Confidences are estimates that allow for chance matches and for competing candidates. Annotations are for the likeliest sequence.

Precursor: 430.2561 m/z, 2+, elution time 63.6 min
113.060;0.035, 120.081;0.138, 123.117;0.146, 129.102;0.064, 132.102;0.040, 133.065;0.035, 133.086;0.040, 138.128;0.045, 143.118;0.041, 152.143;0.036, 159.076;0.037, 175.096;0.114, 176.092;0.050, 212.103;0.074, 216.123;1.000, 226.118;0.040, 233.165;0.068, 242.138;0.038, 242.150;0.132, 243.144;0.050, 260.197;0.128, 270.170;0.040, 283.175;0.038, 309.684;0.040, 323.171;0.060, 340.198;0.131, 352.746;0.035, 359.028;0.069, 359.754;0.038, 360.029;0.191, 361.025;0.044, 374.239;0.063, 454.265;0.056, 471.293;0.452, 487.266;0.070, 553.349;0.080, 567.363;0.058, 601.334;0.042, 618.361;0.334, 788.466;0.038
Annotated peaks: 471.29 (y5); 618.36 (y6 +F); 788.47 (y8 +GL); 242.15 (b3 +AGL); 243.14 (y3-H2O); 340.20 (y4-H2O); 120.08 (immonium F)
Interpretation: AGLFLPGSV-[Amidated] (0.75)

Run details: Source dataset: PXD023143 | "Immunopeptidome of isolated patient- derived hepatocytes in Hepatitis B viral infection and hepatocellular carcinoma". The sample material stems from Homo sapiens. Conditions of this sample: extract: HLA-I bound peptides (immunoprecipitation). Sample preparation did not include digestion with a protease. Spectra from Orbitrap Fusion Lumos, fragmentation method HCD.